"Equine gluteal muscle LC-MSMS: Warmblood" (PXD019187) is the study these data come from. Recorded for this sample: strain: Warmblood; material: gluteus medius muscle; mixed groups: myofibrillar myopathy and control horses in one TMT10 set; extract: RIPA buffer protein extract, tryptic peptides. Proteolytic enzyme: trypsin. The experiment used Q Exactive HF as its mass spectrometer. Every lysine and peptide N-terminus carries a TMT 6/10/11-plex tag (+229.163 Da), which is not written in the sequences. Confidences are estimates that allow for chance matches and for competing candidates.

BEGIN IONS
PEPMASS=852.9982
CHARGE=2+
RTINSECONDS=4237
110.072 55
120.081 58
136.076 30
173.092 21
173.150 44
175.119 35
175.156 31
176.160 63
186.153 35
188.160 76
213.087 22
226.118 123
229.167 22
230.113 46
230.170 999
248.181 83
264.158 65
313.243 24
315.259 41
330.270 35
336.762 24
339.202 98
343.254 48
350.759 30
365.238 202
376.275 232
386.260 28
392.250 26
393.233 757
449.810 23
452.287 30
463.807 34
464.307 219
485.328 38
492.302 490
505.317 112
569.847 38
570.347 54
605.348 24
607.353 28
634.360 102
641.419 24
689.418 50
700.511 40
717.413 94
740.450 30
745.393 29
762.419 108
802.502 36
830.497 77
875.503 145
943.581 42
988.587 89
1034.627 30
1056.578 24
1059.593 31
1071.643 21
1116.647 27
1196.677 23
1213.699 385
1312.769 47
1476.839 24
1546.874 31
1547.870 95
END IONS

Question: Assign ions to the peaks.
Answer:
376.28 → y1
505.32 → y2
634.36 → y3
762.42 → y4
875.50 → y5
988.59 → y6
1116.65 → y7
1213.70 → y8
607.35 → y8(2+)
1312.77 → y9
393.23 → b1
492.30 → b2
717.41 → b4
830.50 → b5
943.58 → b6
1071.64 → b7
745.39 → y4-NH3
1196.68 → y8-NH3
365.24 → a1
464.31 → a2
689.42 → a4
802.50 → a5
226.12 → int. PQ
339.20 → int. PQL
452.29 → int. PQLL
136.08 → imm Y
230.17 → intact tag

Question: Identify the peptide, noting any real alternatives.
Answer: YVPQLLQEEK, confident, 99%

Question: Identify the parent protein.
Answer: NAD(P)(+)--arginine ADP-ribosyltransferase (ART3, A0A3Q2HBN1), residues 55 to 64.

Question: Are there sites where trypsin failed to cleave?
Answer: Zero missed sites.